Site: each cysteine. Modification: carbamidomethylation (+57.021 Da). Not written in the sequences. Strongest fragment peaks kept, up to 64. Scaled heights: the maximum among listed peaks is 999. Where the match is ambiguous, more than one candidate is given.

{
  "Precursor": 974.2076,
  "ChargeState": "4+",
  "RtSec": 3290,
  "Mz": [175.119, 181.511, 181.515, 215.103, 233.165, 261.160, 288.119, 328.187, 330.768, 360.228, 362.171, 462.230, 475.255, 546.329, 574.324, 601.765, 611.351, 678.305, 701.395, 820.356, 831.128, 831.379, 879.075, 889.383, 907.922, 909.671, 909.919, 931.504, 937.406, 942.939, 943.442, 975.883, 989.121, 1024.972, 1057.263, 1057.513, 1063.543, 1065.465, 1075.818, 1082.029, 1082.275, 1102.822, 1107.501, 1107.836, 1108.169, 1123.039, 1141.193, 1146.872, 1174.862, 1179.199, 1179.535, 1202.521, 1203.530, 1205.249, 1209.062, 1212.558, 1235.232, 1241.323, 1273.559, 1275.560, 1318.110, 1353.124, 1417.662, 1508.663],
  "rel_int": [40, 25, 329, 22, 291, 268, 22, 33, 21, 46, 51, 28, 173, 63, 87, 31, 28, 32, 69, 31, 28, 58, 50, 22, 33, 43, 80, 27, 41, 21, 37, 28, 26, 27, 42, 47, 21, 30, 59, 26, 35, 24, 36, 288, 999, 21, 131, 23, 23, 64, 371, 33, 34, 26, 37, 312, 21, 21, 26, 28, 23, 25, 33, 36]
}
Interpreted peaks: 175.119 y1, 233.165 a2, 261.160 b2, 288.119 int(SEA), 328.187 int(LVD), 360.228 b3, 462.230 y4, 475.255 b4, 546.329 a5, 574.324 b5, 601.765 y10(2+), 678.305 y6, 937.406 y8, 1065.465 y9, 1107.501 y28(3+), 1202.521 y10, 1203.530 y10 13C, 1273.559 y11
Hits:
1. FLVDVPNMEEVVRENIAYHMAYAHQCVSEASER: high
Mods: only the fixed ones | Molecular formula: C168H257N47O54S3 | Error: +1.1 ppm | Backbone bonds with an ion: 11 of 32 | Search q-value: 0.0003 | Measured neutral mass: 3892.801 Da | Residues whose order the peaks leave open: F1-L2, P6-Y22, C26-V27, S28-E29, A30-E32

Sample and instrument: Sample source (organism): Chlamydomonas reinhardtii. Sample details: strain: CC-4422 (dhc1b-3, mt+); genotype: dhc1b-3 temperature-sensitive dynein-2 heavy chain mutant; material: cilia; treatment: 34 °C for 10 hours, in situ DSSO cross-linking; medium: Tris-acetate-phosphate (TAP); extract: DSSO cross-linked peptides, size exclusion chromatography fraction; fraction: SEC B2. The protein sample was treated with trypsin for digestion. Instrument | Orbitrap Eclipse.